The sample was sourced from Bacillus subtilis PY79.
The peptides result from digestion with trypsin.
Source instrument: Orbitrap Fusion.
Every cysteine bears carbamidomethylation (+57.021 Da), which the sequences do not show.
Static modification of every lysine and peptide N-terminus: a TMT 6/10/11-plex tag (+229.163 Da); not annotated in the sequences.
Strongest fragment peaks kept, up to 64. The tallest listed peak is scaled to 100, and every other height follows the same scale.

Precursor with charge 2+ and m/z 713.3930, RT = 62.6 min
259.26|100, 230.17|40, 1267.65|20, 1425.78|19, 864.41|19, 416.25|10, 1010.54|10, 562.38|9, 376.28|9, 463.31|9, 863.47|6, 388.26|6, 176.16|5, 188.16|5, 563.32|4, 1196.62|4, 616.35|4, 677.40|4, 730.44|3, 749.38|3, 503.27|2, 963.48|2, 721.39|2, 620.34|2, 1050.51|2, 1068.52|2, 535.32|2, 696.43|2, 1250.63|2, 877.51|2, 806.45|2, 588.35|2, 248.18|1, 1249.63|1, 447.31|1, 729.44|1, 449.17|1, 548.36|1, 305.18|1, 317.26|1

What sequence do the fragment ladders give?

Since the precursor at m/z 713.3930 has charge 2+, its neutral mass is 1424.771 Da.

Beginning at water plus a proton (19.018), read the y ions from the C-terminus:
y1 376.28: +357.26 = K(+229.16)
y2 463.31: +87.03 = S
y3 562.38: +99.07 = V
y4 677.40: +115.02 = D
y5 806.45: +129.05 = E
y6 863.47: +57.02 = G
y7 1010.54: +147.07 = F
Difference between MH+ and the last y ion: 415.24 = W with the terminal +229.16

The b ladder begins at 1.007 (a proton) and is read from the N-terminus:
b1 416.25: +415.24 = W with the terminal +229.16
b2 563.32: +147.07 = F
b3 620.34: +57.02 = G
b4 749.38: +129.04 = E
b5 864.41: +115.03 = D
b6 963.48: +99.07 = V
b7 1050.51: +87.03 = S
Remaining mass between the last b ion and MH+ - H2O: 357.26 = K(+229.16)

The peptide comes out as WFGEDVSK, calculated mass 1424.771 Da.

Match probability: 99%
Labelled peaks: 230.17 [whole tag] | 376.28 [y1] | 388.26 [a1] | 416.25 [b1] | 449.17 [int FGED] | 463.31 [y2] | 535.32 [a2] | 562.38 [y3] | 563.32 [b2] | 620.34 [b3] | 677.40 [y4] | 721.39 [a4] | 749.38 [b4] | 806.45 [y5] | 863.47 [y6] | 864.41 [b5] | 963.48 [b6] | 1010.54 [y7] | 1050.51 [b7] | 1425.78 [parent]
Looks chimeric with: GESILFTAK, charge 2, m/z 712.43; its peaks: 447.31 [y2] | 503.27 [b3] | 548.36 [y3] | 616.35 [b4] | 729.44 [b5]